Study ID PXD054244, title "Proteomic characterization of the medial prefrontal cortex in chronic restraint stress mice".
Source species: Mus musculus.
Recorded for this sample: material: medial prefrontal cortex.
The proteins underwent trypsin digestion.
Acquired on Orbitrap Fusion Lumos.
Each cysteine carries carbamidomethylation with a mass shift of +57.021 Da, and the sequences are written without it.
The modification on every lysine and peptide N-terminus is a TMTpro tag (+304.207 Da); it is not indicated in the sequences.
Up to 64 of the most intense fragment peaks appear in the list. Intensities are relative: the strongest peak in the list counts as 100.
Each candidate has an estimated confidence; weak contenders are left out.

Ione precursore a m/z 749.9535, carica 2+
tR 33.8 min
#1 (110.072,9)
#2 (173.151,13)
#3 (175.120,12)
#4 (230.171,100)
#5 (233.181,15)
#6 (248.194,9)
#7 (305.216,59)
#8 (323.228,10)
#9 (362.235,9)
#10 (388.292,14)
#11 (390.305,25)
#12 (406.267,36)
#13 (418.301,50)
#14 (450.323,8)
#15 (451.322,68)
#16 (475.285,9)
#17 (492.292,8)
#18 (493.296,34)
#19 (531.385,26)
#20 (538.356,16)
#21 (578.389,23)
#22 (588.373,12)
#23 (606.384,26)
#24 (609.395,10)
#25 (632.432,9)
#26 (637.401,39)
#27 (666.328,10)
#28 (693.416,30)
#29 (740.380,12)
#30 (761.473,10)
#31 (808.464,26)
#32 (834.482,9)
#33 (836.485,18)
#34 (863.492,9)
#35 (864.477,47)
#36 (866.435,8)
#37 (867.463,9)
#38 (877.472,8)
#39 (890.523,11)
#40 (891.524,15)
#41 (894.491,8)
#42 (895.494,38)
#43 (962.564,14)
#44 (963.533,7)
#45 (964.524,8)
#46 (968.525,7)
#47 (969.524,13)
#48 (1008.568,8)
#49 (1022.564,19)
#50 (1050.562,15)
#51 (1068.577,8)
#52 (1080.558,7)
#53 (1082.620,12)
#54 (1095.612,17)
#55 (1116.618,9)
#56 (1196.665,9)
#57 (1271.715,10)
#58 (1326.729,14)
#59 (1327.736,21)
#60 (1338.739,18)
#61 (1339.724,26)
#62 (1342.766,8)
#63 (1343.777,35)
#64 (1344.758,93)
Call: LITEEASK
Estimated confidence: near certain, 99%
Theoretical neutral mass: 1497.8900 Da; Bonds covered: 7 of 7; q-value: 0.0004; Source protein: Isocitrate dehydrogenase [NAD] subunit alpha, mitochondrial (Idh3a, Q9D6R2); Residues: 170-177; Organism: Mus musculus; Stretches of unproven order: none
Peak assignments: 305.216 [cleaved tag]; 390.305 [a1]; 418.301 [b1]; 451.322 [y1]; 531.385 [b2]; 538.356 [y2]; 609.395 [y3]; 632.432 [b3]; 761.473 [b4]; 867.463 [y5]; 890.523 [b5]; 968.525 [y6]
Another precursor seems to contribute: TSISGNWK, charge 2, m/z 750.94; its peaks: 493.296 [b2]; 606.384 [b3]; 637.401 [y2]; 693.416 [b4]; 808.464 [y4]; 864.477 [b6]; 895.494 [y5]; 1050.562 [b7]; 1095.612 [y7]